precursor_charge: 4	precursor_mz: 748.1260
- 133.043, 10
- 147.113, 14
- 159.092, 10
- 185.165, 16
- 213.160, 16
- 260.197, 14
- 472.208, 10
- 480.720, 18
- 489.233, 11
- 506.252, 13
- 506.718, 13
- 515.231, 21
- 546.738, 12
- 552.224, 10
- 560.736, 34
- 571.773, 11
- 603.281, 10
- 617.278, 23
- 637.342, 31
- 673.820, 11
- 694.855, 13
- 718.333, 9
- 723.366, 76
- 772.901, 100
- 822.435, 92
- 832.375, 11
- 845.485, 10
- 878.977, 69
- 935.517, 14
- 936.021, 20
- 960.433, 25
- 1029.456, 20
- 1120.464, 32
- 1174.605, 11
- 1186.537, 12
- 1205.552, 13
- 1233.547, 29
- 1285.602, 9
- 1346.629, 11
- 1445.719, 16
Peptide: WYRPDNQC(cam)IIVVGDVDVDRTEAQIK
Match probability: 99%
Modified residues: carbamidomethylation on C8 | Chemical formula: C130H205N37O42S | Monoisotopic mass: 2988.4764 Da | Precursor error: -0.5 ppm | Matched intensity: 65% | Backbone bonds with an ion: 13 of 24 | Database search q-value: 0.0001 | Order not fixed by the main ion series: W1-R3, P4-D5, V11-G13, D16-D18, R19-Q23
Ions assigned:
- 133.043, 10 Imm-C(cam)
- 147.113, 14 y1
- 159.092, 10 Imm-W
- 185.165, 16 int. IV-CO
- 213.160, 16 int. IV
- 260.197, 14 y2
- 472.208, 10 b7-NH3^2
- 480.720, 18 b7^2
- 489.233, 11 none
- 506.252, 13 b3
- 506.718, 13 none
- 515.231, 21 none
- 546.738, 12 none
- 552.224, 10 b8-NH3^2
- 560.736, 34 b8^2
- 571.773, 11 none
- 603.281, 10 none
- 617.278, 23 b9^2
- 637.342, 31 y11^2
- 673.820, 11 b10^2
- 694.855, 13 y12^2
- 718.333, 9 b5
- 723.366, 76 none
- 772.901, 100 none
- 822.435, 92 y15^2
- 832.375, 11 b6
- 845.485, 10 y7
- 878.977, 69 y16^2
- 935.517, 14 y17^2
- 936.021, 20 y17^2 M+1
- 960.433, 25 b7
- 1029.456, 20 none
- 1120.464, 32 b8
- 1174.605, 11 y10
- 1186.537, 12 none
- 1205.552, 13 a9
- 1233.547, 29 b9
- 1285.602, 9 none
- 1346.629, 11 b10
- 1445.719, 16 none

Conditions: Species sampled: Prevotella intermedia ATCC 25611 = DSM 20706. The sample: strain: ATCC 25611. The enzyme used for digestion was trypsin. Instrument used: Orbitrap Fusion Lumos.